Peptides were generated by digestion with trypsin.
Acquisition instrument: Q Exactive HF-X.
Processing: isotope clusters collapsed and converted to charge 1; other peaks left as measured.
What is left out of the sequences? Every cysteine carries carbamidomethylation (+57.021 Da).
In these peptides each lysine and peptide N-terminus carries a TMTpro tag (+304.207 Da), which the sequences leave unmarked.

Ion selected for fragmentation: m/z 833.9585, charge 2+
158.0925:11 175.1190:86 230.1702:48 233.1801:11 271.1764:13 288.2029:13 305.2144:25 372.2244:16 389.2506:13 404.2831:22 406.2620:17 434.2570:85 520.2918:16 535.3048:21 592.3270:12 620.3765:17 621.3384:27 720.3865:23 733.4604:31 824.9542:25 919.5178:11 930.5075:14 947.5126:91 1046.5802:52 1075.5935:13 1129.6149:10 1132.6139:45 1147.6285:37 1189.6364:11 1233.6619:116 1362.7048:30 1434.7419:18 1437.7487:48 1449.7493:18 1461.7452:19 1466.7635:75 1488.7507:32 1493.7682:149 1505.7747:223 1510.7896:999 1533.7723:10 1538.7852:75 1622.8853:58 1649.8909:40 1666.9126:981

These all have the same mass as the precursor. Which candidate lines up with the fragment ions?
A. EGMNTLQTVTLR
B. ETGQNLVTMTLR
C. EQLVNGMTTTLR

B: ETGQNLVTMTLR. Matching the b and y ions to the spectrum gives 5 for A, 15 for B and 5 for C.

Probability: 99%
Annotation:
158.0925: y1-17
175.1190: y1
271.1764: y2-17
288.2029: y2
305.2144: cleaved tag
372.2244: y3-17
389.2506: y3
406.2620: a1
434.2570: b1
520.2918: y4
535.3048: b2
592.3270: b3
621.3384: y5
720.3865: b4
824.9542: prec-18^2
919.5178: a6
930.5075: y8-17
947.5126: b6
1046.5802: b7
1075.5935: y9
1129.6149: b8-18
1132.6139: y10
1147.6285: b8
1233.6619: y11
1666.9126: prec